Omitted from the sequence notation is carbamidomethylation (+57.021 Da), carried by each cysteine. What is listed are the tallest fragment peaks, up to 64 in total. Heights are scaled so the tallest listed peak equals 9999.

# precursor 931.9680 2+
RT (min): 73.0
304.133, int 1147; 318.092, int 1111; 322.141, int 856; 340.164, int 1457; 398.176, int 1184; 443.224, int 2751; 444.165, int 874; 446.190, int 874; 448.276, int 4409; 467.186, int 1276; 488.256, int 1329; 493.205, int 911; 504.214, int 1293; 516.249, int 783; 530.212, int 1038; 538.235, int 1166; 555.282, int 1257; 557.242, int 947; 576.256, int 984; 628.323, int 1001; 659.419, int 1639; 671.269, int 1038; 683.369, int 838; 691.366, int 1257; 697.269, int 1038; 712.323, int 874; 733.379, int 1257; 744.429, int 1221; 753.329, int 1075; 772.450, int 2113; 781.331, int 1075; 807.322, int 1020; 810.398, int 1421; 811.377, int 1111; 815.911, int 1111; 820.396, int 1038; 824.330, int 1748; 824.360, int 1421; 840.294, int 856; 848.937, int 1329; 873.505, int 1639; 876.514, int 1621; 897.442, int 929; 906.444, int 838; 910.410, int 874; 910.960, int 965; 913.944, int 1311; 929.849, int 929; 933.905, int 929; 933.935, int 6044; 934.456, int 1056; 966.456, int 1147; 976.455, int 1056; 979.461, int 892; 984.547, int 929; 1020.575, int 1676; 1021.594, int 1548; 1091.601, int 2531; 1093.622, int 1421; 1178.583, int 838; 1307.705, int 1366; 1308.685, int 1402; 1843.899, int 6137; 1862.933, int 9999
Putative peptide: FSYSAN(+0.98)TAFTNPISTLK - likely, 65%; else FSYSANTAFTNPISTLK selected as M+1 - long shot, 35%
Precursor neutral mass: 1861.921 Da
Explained peaks, taking the likeliest candidate: 398.176 (b3), 448.276 (y4), 467.186 (b4-18), 538.235 (b5-18), 671.269 (b6), 733.379 (y14^2), 772.450 (y7), 873.505 (y8), 1020.575 (y9), 1091.601 (y10), 1307.705 (y12)

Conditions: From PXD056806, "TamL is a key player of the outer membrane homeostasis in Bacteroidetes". The sample material stems from Flavobacterium johnsoniae. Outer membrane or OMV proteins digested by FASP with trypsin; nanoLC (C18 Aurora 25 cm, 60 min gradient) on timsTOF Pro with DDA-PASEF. The protein sample was treated with trypsin for digestion. Analysis was carried out on timsTOF Pro.